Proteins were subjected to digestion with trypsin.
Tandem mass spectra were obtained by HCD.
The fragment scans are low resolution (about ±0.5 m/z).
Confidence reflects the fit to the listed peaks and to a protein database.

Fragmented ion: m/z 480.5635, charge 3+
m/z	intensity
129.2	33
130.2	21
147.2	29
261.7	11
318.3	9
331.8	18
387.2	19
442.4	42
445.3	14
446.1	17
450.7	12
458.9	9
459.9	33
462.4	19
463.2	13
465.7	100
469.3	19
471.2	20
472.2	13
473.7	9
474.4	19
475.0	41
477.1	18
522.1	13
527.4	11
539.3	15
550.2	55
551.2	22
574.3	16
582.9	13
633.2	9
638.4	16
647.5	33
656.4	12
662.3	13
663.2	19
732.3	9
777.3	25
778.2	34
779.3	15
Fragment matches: {"y4+": 477.1, "y5+": 662.3, "y5++": 331.8, "y6+": 777.3, "y8++": 527.4, "y10+++": 442.4, "b3+": 387.2, "b4+": 550.2, "b5+": 663.2, "b6+": 778.2, "b8++": 539.3, "b9++": 582.9, "b10++": 647.5, "b10-H2O++": 638.4, "b4+ isotope": 551.2, "b6+ isotope": 779.3}
Top candidate: DRDYLDK[Carbamidomethyl]NSEK (0.90)
Modifications: carbamidomethylation on K7; Monoisotopic mass: 1438.6688 Da; Error: -0.1 ppm; Intensity explained: 43%; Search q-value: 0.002